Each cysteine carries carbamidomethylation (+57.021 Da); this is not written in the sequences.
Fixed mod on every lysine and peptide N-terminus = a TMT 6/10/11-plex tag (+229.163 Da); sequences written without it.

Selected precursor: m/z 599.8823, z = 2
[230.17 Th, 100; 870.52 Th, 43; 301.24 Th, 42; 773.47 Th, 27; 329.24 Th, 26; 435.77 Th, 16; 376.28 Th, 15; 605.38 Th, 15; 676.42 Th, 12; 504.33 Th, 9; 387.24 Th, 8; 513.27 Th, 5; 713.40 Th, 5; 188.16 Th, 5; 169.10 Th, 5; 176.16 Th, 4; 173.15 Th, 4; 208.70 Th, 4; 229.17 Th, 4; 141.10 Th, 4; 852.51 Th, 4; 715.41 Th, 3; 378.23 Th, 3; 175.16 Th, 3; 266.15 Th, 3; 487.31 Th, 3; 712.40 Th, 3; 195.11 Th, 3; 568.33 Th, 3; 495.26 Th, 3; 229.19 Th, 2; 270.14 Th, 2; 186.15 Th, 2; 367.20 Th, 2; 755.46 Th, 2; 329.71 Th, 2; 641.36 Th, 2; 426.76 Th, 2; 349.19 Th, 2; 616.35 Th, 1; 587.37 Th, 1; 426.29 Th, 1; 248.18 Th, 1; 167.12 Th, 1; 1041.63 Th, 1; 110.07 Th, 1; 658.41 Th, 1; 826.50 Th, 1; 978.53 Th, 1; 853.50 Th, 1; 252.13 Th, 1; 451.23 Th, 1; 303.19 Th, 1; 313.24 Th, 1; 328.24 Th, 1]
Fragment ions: y(1) +K = 376.28 | y(2) +Q = 504.33 | y(3) +T = 605.38 | y(4) +A = 676.42 | y(5) +P = 773.47 | y(5)++ = 387.24 | y(6) +P = 870.52 | y(6)++ = 435.77 | b(1) +V = 329.24 | b(2) +P = 426.29 | y(2)-NH3 = 487.31 | y(3)-H2O = 587.37 | y(4)-H2O = 658.41 | y(4)-H2O++ = 329.71 | y(5)-H2O = 755.46 | y(5)-H2O++ = 378.23 | y(6)-H2O = 852.51 | y(6)-NH3 = 853.50 | y(6)-H2O++ = 426.76 | a(1) = 301.24 | internal PA-CO = 141.10 | internal PP-CO = 167.12 | internal PA = 169.10 | internal PP = 195.11 | internal PAT-H2O = 252.13 | internal PPA = 266.15 | internal PAT = 270.14 | internal PPAT = 367.20 | internal PPATQ = 495.26 | intact tag = 230.17
Possible peptides:
#1 VPPATQK (secure)
Modifications: only the fixed ones; Formula: C49[13C]8H97N11[15N]2O14; Calculated mass: 1197.7487 Da; Precursor mass error: +1.1 ppm; Bond coverage: 6 of 6; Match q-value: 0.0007

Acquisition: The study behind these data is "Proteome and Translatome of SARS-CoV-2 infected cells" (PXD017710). Organism: Homo sapiens. Protease: trypsin. Which instrument and fragmentation? Q Exactive HF and HCD.